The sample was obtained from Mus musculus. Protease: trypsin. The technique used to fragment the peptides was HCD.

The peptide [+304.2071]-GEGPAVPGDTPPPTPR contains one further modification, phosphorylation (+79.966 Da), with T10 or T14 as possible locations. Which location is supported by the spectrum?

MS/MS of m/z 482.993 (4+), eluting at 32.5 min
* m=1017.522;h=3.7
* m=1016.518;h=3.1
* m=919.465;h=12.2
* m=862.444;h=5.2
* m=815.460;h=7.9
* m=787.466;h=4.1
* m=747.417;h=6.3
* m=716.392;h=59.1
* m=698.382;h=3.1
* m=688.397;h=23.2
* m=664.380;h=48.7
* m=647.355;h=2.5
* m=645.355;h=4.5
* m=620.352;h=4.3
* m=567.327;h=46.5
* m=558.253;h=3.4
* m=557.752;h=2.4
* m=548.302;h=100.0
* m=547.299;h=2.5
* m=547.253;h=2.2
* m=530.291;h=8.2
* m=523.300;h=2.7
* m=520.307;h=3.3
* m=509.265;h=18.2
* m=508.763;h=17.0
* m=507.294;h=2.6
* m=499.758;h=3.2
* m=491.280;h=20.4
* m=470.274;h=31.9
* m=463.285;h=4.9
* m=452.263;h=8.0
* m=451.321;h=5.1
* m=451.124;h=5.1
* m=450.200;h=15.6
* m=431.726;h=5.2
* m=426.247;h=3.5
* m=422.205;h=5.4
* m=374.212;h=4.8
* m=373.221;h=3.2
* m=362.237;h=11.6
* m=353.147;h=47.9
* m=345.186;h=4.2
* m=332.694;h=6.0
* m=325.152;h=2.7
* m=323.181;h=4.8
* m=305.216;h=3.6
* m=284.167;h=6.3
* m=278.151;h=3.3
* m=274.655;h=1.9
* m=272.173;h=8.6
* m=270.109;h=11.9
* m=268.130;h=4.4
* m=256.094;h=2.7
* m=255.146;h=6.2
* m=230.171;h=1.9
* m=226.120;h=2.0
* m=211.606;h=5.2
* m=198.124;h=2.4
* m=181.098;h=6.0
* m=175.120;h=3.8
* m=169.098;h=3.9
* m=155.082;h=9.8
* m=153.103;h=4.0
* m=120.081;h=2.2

The site that agrees with y_4 at 470.274, y_5 at 567.327 and y_6 at 664.380 is T10 and not T14. The site of modification is T10; the peptide is [+304.2071]-GEGPAVPGDT[+79.9663]PPPTPR.

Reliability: 99%
Annotation: 155.082 -> internal GP, 169.098 -> internal PA, 175.120 -> y_1, 226.120 -> internal GPA, 255.146 -> y_2-NH3, 270.109 -> internal PGD, 272.173 -> y_2, 284.167 -> y_5(2+), 305.216 -> intact tag, 332.694 -> y_6(2+), 362.237 -> b_1, 373.221 -> y_3, 374.212 -> y_7-H3PO4(2+), 431.726 -> y_8-H3PO4(2+), 451.124 -> internal PGDT[+79.9663], 452.263 -> y_4-H2O, 463.285 -> a_2, 470.274 -> y_4, 491.280 -> b_2, 508.763 -> y_10-H3PO4(2+), 509.265 -> y_10-H3PO4(2+) isotope, 520.307 -> a_3, 530.291 -> b_3-H2O, 548.302 -> b_3, 557.752 -> y_10(2+), 567.327 -> y_5, 645.355 -> b_4, 647.355 -> y_6-NH3, 664.380 -> y_6, 688.397 -> a_5, 698.382 -> b_5-H2O, 716.392 -> b_5, 747.417 -> y_7-H3PO4, 787.466 -> a_6, 815.460 -> b_6, 862.444 -> y_8-H3PO4, 919.465 -> y_9-H3PO4, 1016.518 -> y_10-H3PO4, 1017.522 -> y_10-H3PO4 isotope